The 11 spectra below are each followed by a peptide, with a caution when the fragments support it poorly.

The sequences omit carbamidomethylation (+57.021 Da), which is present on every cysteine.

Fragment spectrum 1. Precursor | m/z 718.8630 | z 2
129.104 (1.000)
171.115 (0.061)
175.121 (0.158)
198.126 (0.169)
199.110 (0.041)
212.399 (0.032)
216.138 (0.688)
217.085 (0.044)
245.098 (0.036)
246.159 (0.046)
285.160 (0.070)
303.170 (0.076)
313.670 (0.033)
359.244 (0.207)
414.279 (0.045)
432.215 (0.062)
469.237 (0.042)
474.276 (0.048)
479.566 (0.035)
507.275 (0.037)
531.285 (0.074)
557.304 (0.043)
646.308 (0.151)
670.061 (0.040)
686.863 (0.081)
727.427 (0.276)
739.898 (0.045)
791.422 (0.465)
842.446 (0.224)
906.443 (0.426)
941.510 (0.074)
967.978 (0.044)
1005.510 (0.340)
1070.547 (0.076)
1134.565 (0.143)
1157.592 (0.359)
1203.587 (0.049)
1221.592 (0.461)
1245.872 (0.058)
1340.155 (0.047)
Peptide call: SKSEVDGLM(+15.99)DLAR [99%]
Identified fragments:
- 216.138: b2
- 791.422: y7
- 1221.592: y11
- 906.443: y8
- 1157.592: y11-64
- 1005.510: y9
- 842.446: y8-64
- 359.244: y3
- 198.126: b2-18
- 175.121: y1
- 646.308: b6
- 1134.565: y10
- 686.863: precursor-64(2+)
- 303.170: b3
- 531.285: b5
- 285.160: b3-18
- 432.215: b4
- 171.115: internal GL
- 1203.587: y11-18
- 474.276: y4
- 246.159: y2
- 217.085: internal SE
- 199.110: b2-17

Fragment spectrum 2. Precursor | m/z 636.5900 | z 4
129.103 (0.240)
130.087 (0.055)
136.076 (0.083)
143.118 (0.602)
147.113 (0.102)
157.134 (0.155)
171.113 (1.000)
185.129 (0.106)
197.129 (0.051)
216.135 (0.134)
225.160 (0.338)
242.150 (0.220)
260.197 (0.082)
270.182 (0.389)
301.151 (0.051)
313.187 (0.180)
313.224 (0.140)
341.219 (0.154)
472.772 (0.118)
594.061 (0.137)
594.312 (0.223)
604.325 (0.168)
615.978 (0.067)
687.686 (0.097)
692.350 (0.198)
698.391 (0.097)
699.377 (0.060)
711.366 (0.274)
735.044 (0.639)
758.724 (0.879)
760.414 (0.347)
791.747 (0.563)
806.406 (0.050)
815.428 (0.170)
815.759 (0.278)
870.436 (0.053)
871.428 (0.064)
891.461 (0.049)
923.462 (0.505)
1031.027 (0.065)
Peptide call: VAVAAASKPHVEIRQ(+0.98)DGDQFYIK [75%]; or VAVAAASKPHVEIRQDGDQ(+0.98)FYIK [25%]
The fragments leave the site open.
Identified fragments under the best match:
- 171.113: b2
- 758.724: y20(3+)
- 735.044: y19(3+)
- 143.118: a2
- 791.747: y21(3+)
- 270.182: b3
- 815.759: y22(3+) M+1
- 711.366: y18(3+)
- 129.103: y1-18
- 594.312: y21(4+) M+1
- 242.150: internal AVA
- 692.350: y11(2+)
- 313.187: internal SKP
- 815.428: y22(3+)
- 341.219: b4
- 313.224: a4
- 594.061: y21(4+)
- 216.135: internal SK
- 147.113: y1
- 698.391: y5
- 687.686: y17(3+)
- 136.076: Y immonium
- 260.197: y2
- 1031.027: y17(2+)
- 130.087: y1-17
- 870.436: y7
- 301.151: internal AAAS
- 806.406: y13(2+)

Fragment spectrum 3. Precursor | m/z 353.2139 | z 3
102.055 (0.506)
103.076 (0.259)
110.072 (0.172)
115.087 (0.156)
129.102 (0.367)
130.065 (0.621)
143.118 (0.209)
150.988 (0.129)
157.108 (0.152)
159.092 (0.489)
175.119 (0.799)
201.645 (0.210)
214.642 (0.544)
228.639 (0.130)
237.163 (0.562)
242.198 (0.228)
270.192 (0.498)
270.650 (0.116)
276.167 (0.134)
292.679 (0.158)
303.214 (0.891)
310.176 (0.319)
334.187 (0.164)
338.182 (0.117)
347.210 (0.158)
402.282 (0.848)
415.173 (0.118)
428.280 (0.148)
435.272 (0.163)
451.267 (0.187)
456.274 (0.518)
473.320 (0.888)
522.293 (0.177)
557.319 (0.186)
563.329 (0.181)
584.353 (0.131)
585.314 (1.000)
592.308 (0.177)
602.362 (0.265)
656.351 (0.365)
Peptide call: RLWEAVKR [99%]
Identified fragments:
- 585.314: b4
- 303.214: y2
- 473.320: y4
- 402.282: y3
- 175.119: y1
- 237.163: y4(2+)
- 456.274: b3
- 102.055: E immonium
- 270.192: b2
- 159.092: W immonium
- 656.351: b5
- 602.362: y5
- 242.198: a2
- 201.645: y3(2+)
- 451.267: y7(2+)
- 557.319: a4
- 347.210: precursor-18(3+)
- 292.679: y5-18(2+)
- 157.108: y1-18
- 428.280: a3
- 584.353: y5-18
- 228.639: b3(2+)

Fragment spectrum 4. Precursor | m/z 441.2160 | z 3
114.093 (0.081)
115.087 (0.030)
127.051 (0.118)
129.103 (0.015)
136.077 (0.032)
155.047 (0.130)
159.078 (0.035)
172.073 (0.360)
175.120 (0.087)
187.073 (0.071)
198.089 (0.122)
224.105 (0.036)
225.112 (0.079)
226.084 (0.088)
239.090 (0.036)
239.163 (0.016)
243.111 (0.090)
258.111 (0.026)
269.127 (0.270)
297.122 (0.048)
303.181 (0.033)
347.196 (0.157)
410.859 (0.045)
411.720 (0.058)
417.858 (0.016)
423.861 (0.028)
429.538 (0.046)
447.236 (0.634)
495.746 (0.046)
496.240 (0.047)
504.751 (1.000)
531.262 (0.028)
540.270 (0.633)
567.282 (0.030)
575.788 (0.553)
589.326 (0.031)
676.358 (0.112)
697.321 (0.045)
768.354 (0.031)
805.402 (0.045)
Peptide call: GNAADAESFRQR [99%]
Identified fragments:
- 504.751: y8(2+)
- 447.236: y7(2+)
- 540.270: y9(2+)
- 575.788: y10(2+)
- 172.073: b2
- 347.196: y5(2+)
- 155.047: b2-17
- 676.358: y5-17
- 243.111: b3
- 226.084: b3-17
- 175.120: y1
- 187.073: internal AD
- 411.720: y6(2+)
- 297.122: b4-17
- 496.240: y8-17(2+)
- 495.746: y8-18(2+)
- 805.402: y6-17
- 159.078: internal AD-28
- 303.181: y2
- 589.326: y4-17
- 531.262: y9-18(2+)
- 258.111: internal AAD

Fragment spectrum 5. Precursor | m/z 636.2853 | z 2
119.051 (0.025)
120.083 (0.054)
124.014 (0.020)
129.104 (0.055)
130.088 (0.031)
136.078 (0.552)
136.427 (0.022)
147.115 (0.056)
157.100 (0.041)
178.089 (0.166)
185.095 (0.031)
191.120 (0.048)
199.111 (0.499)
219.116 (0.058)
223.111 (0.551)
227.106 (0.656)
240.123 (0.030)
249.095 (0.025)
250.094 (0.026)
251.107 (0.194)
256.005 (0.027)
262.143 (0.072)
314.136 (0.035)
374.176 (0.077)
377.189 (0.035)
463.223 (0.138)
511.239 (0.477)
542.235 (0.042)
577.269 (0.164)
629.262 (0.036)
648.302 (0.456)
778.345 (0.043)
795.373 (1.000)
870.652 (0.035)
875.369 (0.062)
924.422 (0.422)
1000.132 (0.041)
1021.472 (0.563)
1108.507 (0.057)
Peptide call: YSPEFANSNDK [99%]
Identified fragments:
- 795.373: y7
- 227.106: internal PE
- 1021.472: y9
- 136.078: Y immonium
- 223.111: a2
- 199.111: internal PE-28
- 511.239: y9(2+)
- 648.302: y6
- 924.422: y8
- 251.107: b2
- 577.269: y5
- 463.223: y4
- 374.176: internal PEF
- 262.143: y2
- 219.116: internal FA
- 1108.507: y10
- 147.115: y1
- 129.104: y1-18
- 120.083: F immonium
- 191.120: internal FA-28
- 778.345: y7-17
- 157.100: internal SP-28
- 130.088: y1-17
- 185.095: internal SP

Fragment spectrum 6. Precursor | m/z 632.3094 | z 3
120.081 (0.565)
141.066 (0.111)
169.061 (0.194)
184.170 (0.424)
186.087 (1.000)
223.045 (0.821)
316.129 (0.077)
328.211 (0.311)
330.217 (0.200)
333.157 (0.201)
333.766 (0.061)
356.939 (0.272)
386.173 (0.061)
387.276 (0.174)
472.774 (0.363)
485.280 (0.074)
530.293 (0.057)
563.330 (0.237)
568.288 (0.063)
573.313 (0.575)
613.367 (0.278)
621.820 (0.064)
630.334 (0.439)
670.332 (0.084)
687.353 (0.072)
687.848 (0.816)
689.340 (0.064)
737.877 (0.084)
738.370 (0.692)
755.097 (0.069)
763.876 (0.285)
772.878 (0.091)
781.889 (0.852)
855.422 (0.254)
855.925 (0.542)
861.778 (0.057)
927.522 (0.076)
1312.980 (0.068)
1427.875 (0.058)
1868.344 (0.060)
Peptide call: ANFSTN(+0.98)NSNPGARPPPPR [85%]
Identified fragments:
- 186.087: b2
- 781.889: y15(2+)
- 687.848: y13(2+)
- 738.370: y14(2+)
- 573.313: y11(2+)
- 120.081: F immonium
- 630.334: y12(2+)
- 472.774: y9(2+)
- 855.422: y16(2+)
- 563.330: y5
- 333.157: b3
- 169.061: b2-17
- 772.878: y15-18(2+)
- 316.129: b3-17
- 927.522: y9-17
- 621.820: y12-17(2+)

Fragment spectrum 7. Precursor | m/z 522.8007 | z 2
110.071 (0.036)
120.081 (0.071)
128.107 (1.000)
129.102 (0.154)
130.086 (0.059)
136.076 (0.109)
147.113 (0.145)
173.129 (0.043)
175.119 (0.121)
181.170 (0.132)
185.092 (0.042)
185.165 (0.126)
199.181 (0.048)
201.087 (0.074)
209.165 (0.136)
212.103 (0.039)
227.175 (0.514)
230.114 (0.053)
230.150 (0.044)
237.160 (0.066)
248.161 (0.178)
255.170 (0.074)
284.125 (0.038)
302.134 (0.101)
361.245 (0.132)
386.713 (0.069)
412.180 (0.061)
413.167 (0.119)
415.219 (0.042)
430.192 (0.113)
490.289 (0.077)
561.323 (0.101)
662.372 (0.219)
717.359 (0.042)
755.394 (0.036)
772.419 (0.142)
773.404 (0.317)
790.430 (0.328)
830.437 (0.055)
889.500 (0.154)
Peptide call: (+42.01)-LVQTAELTK [99%]
Identified fragments:
- 128.107: a1
- 227.175: a2
- 790.430: y7
- 773.404: y7-17
- 662.372: y6
- 248.161: y2
- 889.500: y8
- 129.102: y1-18
- 147.113: y1
- 772.419: y7-18
- 361.245: y3
- 430.192: internal QTAE
- 561.323: y5
- 302.134: internal TAE
- 490.289: y4
- 201.087: internal AE
- 255.170: b2
- 386.713: y7-18(2+)
- 237.160: b2-18
- 130.086: y1-17
- 230.114: internal QT
- 230.150: y2-18
- 415.219: internal TAEL
- 212.103: internal QT-18
- 284.125: internal TAE-18

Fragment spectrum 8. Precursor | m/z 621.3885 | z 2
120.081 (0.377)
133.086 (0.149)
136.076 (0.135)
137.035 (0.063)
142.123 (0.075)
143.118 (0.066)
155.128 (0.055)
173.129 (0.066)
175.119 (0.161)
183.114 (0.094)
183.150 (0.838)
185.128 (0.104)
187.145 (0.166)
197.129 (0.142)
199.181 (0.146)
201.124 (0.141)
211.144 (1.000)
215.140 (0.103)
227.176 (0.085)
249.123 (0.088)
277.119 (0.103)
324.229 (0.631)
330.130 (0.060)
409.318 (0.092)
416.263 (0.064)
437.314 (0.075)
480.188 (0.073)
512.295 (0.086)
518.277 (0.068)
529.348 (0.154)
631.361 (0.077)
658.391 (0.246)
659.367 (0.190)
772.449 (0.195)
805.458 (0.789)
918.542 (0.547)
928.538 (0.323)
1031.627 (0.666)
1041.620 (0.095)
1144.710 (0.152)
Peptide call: PLLIFEILQR [99%]
Identified fragments:
- 211.144: b2
- 183.150: a2
- 805.458: y6
- 1031.627: y8
- 324.229: b3
- 918.542: y7
- 120.081: F immonium
- 658.391: y5
- 175.119: y1
- 529.348: y4
- 1144.710: y9
- 199.181: internal LL-28
- 277.119: internal FE
- 409.318: a4
- 249.123: internal FE-28
- 227.176: internal LL
- 437.314: b4
- 416.263: y3

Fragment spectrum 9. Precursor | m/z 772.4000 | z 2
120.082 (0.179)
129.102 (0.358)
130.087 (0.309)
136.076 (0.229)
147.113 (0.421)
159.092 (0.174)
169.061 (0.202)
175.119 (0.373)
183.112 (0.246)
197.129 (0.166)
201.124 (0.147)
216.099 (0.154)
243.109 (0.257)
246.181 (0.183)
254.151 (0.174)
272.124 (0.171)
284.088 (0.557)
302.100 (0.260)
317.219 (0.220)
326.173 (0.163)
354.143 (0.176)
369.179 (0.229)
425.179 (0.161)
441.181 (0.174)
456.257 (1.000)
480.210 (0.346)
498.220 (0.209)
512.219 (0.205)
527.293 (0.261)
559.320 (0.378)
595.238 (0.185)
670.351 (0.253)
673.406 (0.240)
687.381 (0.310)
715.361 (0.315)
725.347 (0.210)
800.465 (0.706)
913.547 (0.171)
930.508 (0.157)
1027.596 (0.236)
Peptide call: EGDLTNLLQNQAVK via the M+1 peak [80%]; or EGDLTN(+0.98)LLQNQAVK [10%]
Deamidation and a 13C precursor both add about 1 Da.
Identified fragments under the best match:
- 800.465: y7
- 284.088: b3-18
- 147.113: y1
- 559.320: y5
- 129.102: y1-18
- 687.381: y6
- 130.087: y1-17
- 302.100: b3
- 243.109: internal QN
- 670.351: y6-17
- 1027.596: y9
- 317.219: y3
- 725.347: b7-18
- 498.220: b5-18
- 169.061: b2-18
- 246.181: y2
- 913.547: y8
- 216.099: internal TN

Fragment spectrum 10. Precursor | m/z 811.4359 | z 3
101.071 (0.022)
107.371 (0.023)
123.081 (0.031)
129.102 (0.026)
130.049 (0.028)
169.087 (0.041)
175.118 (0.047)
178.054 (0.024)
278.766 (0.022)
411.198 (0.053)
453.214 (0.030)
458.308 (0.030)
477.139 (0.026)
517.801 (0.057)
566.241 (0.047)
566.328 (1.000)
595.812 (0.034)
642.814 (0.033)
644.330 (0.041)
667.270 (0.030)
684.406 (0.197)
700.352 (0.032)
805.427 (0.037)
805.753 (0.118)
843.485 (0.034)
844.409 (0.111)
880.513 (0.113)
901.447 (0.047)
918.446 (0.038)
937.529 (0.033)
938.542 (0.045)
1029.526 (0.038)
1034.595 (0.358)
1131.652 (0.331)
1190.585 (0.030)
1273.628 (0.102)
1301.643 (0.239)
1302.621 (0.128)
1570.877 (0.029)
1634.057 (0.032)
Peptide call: (+42.01)-SGDATRTLGKGSQPPGPVPEGLIR [90%]
Identified fragments:
- 566.328: y11(2+)
- 1034.595: y10
- 1131.652: y11
- 1301.643: b13
- 684.406: y6
- 805.753: precursor-17(3+)
- 880.513: y8
- 844.409: b8
- 517.801: y10(2+)
- 901.447: b9
- 175.118: y1
- 1029.526: b10
- 805.427: precursor-18(3+)
- 642.814: b13-17(2+)
- 937.529: y9
- 458.308: y4
- 1570.877: y16-18
- 130.049: b1
- 101.071: Q immonium

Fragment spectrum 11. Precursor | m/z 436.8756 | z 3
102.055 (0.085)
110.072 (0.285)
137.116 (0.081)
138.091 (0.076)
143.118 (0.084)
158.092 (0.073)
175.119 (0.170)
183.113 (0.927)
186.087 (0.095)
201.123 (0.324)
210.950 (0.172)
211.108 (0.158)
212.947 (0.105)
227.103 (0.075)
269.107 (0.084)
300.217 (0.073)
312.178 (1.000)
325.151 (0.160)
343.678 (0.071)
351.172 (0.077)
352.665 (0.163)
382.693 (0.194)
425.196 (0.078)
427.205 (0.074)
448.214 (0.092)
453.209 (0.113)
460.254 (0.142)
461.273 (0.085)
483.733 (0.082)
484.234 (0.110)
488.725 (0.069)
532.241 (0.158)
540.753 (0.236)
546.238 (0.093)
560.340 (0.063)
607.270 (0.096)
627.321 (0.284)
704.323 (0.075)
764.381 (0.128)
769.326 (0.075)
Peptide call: EVNAMHSLDHR [99%]
Identified fragments:
- 312.178: y2
- 201.123: a2
- 110.072: H immonium
- 627.321: y5
- 540.753: y9(2+)
- 382.693: y6(2+)
- 175.119: y1
- 325.151: b3-18
- 211.108: b2-18
- 532.241: y9-17(2+)
- 764.381: y6
- 453.209: internal HSLD
- 186.087: internal NA
- 448.214: y7(2+)
- 102.055: a1
- 269.107: internal MH
- 483.733: y8(2+)
- 769.326: b7
- 427.205: y3
- 158.092: y1-17

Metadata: The sample originates from Homo sapiens. Proteolysis: trypsin. Fragmentation by HCD.